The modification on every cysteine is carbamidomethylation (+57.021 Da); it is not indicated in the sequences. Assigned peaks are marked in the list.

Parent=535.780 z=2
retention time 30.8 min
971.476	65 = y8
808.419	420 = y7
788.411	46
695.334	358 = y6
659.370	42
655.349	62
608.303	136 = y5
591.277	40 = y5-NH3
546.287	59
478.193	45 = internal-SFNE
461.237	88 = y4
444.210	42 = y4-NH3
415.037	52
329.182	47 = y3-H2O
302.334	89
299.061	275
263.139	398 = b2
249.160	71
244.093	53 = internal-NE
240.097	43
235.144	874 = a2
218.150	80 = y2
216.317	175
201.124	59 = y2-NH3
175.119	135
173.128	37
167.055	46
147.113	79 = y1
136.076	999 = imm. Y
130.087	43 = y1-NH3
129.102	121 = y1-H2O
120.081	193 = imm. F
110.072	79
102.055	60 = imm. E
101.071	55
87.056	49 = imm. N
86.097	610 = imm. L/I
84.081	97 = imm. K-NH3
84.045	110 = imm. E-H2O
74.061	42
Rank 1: VYISFNEAK
ID confidence: high, 99%
Other candidates: n/a
Modifications: none; Bonds covered: 7 of 8; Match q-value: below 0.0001; Measured neutral mass: 1069.545 Da

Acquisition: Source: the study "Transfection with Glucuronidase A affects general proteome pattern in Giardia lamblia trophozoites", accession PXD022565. Sample: Giardia duodenalis assemblage B. Experimental condition: strain: WBC6; material: trophozoites; genotype: wild type (untransfected); medium: modified TYI-S-33. The protease here was trypsin. For these measurements the instrument was Q Exactive HF and fragmentation was done by HCD.